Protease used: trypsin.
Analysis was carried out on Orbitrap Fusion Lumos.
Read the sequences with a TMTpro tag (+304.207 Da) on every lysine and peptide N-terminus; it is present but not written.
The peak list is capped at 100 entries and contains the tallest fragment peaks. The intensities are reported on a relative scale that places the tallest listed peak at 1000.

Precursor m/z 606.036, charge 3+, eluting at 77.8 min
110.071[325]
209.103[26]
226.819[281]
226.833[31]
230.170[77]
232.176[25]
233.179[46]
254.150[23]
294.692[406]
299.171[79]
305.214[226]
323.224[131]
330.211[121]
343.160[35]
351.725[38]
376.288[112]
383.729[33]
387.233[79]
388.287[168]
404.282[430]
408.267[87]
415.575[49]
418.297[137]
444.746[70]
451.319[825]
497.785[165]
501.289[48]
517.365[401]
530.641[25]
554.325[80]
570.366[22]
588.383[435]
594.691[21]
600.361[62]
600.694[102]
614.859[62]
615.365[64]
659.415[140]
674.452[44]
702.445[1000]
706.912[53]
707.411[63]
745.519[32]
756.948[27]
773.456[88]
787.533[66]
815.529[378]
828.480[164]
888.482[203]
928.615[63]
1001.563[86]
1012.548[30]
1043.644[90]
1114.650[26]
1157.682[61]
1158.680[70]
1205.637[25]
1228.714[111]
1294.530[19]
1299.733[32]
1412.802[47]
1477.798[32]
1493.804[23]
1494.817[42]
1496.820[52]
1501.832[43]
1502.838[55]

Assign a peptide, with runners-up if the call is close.
1. VIANLLDNAHK, secure

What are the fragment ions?
* 110.071 = imm H
* 209.103 = int(AH)
* 294.692 = y(2)++
* 299.171 = int(IAN)
* 305.214 = intact tag
* 330.211 = y(3)++
* 343.160 = int(LDN)
* 376.288 = a(1)
* 387.233 = y(4)++
* 404.282 = b(1)
* 444.746 = y(5)++
* 451.319 = y(1)
* 501.289 = y(6)++
* 517.365 = b(2)
* 570.366 = y(2)-H2O
* 588.383 = y(2)
* 600.361 = parent-NH3+++
* 600.694 = parent-NH3+++ M+1
* 659.415 = y(3)
* 674.452 = a(4)
* 702.445 = b(4)
* 706.912 = y(10)++
* 707.411 = y(10)++ M+1
* 773.456 = y(4)
* 787.533 = a(5)
* 815.529 = b(5)
* 888.482 = y(5)
* 928.615 = b(6)
* 1001.563 = y(6)
* 1043.644 = b(7)
* 1114.650 = y(7)
* 1157.682 = b(8)
* 1158.680 = b(8) M+1
* 1228.714 = b(9)
* 1299.733 = y(9)

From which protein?
histidine kinase (ragB, Q6MHZ1), residues 366 to 376.